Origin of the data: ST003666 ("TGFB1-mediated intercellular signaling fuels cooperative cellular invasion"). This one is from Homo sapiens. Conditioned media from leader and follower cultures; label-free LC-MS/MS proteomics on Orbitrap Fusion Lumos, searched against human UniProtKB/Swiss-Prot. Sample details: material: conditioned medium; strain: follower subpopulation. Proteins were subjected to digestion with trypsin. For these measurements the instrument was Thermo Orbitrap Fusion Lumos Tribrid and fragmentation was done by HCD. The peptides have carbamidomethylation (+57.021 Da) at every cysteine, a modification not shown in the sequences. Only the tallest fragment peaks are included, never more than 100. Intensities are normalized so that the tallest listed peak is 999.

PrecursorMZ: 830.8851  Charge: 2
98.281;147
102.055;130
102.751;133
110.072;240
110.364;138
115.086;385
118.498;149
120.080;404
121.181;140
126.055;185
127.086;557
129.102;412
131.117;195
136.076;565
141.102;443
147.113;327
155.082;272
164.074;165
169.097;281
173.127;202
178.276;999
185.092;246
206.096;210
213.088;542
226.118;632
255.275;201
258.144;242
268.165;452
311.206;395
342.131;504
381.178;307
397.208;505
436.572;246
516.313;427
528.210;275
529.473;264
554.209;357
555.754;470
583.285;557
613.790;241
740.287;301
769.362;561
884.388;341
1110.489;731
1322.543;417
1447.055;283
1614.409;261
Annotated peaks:
mz,ion
1110.489,y8
226.118,internal GPA
136.076,Y immonium
769.362,y5
583.285,y4
397.208,y3
342.131,internal DPE
555.754,y8 2+
268.165,b3
1322.543,y10
129.102,y1-H2O
554.209,internal PDPED
884.388,y6
147.113,y1
381.178,internal PAPD
740.287,internal PDPEDW
528.210,internal PEDW
102.055,E immonium
Likeliest peptide: IGPAPDPEDWWSYK
Est. probability: 0.99
Chemical formula: C79H105N17O23
Calculated mass: 1659.7569 Da
Error: -0.8 ppm
Matched intensity: 48%
Bonds covered: 8 of 13
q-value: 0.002
Cleavage: one end was not made by the enzyme